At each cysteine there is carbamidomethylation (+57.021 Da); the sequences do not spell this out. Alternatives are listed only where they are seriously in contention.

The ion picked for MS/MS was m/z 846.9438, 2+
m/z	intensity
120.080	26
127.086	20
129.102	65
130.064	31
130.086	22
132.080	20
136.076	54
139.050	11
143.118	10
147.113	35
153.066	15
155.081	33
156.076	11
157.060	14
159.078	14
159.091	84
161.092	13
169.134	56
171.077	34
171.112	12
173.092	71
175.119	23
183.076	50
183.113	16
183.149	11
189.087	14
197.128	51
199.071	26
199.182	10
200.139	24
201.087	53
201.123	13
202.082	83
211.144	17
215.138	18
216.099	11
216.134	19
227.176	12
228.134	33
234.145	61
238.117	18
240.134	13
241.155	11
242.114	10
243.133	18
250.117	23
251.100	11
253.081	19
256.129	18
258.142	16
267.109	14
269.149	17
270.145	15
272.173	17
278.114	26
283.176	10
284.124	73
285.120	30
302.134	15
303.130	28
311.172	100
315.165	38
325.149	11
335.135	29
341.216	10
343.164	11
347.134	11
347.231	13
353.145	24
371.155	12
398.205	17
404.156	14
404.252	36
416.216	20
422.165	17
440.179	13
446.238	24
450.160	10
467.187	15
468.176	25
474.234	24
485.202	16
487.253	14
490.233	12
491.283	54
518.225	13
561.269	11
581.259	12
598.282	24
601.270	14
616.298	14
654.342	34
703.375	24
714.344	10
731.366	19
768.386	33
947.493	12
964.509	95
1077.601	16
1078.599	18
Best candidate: EATSNLLPVNYSGLSK
Probability correct: 99%
Close rivals: nothing close
Modified residues: none | Molecular formula: C74H121N19O26 | Precursor mass error: +0.0 ppm | Backbone bonds with an ion: 11 of 15 | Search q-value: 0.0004 | Neutral mass: 1691.873 Da
Marked peaks:
129.102	y1-H2O
130.086	y1-NH3
136.076	immonium Y
147.113	y1
173.092	a2
183.076	b2-H2O
201.087	b2
216.134	y2-H2O
234.145	y2
284.124	b3-H2O
285.120	TSN-H2O internal
302.134	b3
303.130	TSN internal
311.172	PVN internal
315.165	SNL internal
341.216	NLL internal
347.231	y3
371.155	b4-H2O
404.252	y4
416.216	TSNL internal
422.165	NYSG internal
474.234	PVNY internal
485.202	b5-H2O
491.283	y5
561.269	PVNYS internal
598.282	b6-H2O
616.298	b6
654.342	y6
768.386	y7
947.493	y9-NH3
964.509	y9
1077.601	y10
1078.599	y10 iso1

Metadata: Digestion was done with trypsin. Fragmentation = HCD.